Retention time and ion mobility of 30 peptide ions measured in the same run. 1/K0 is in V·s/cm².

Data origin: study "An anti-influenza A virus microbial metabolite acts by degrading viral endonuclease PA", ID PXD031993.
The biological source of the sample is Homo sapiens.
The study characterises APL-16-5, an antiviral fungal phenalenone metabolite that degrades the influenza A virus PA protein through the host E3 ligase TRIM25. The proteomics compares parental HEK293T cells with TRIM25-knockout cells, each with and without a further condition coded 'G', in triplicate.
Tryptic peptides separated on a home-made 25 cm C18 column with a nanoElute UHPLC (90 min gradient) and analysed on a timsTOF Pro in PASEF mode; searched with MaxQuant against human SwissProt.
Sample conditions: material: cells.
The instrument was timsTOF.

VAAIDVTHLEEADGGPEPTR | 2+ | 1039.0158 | 43.1 min | 1.212
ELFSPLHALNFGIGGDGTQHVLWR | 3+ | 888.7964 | 79.3 min | 1.154
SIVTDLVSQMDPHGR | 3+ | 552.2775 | 65.8 min | 0.851
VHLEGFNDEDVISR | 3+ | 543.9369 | 40.3 min | 0.790
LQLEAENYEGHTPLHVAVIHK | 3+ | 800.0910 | 39.8 min | 1.030
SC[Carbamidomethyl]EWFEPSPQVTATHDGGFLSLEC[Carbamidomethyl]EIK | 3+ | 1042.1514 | 73.9 min | 1.081
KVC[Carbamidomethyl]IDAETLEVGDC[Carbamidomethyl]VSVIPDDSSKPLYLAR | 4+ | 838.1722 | 64.8 min | 1.062
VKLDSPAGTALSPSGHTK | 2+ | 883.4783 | 20.6 min | 1.179
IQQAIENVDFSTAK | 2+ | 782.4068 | 37.8 min | 1.047
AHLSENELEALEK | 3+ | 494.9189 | 33.1 min | 0.775
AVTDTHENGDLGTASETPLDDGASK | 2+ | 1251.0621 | 28.3 min | 1.301
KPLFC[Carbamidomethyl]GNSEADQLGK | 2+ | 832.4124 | 26.1 min | 1.062
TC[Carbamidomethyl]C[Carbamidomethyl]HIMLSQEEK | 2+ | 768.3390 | 15.9 min | 1.019
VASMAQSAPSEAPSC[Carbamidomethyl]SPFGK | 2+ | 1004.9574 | 35.2 min | 1.191
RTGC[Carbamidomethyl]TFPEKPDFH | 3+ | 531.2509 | 21.4 min | 0.861
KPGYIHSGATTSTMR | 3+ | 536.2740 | 8.1 min | 0.826
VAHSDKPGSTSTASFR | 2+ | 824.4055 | 7.5 min | 1.076
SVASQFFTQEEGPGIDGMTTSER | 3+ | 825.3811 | 60.3 min | 0.960
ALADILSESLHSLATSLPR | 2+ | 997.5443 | 89.0 min | 1.261
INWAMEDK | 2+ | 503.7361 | 31.6 min | 0.828
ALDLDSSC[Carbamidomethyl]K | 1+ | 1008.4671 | 17.9 min | 1.177
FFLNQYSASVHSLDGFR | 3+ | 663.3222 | 63.3 min | 0.955
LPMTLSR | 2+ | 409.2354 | 29.0 min | 0.795
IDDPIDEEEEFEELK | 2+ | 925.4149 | 59.3 min | 1.120
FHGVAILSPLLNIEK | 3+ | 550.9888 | 73.4 min | 0.811
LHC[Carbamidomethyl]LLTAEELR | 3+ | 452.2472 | 36.7 min | 0.758
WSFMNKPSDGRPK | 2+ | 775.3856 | 23.5 min | 1.039
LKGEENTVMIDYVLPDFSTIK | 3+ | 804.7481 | 78.3 min | 0.932
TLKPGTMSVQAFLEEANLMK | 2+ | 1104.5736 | 79.0 min | 1.299
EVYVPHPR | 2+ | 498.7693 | 15.4 min | 0.847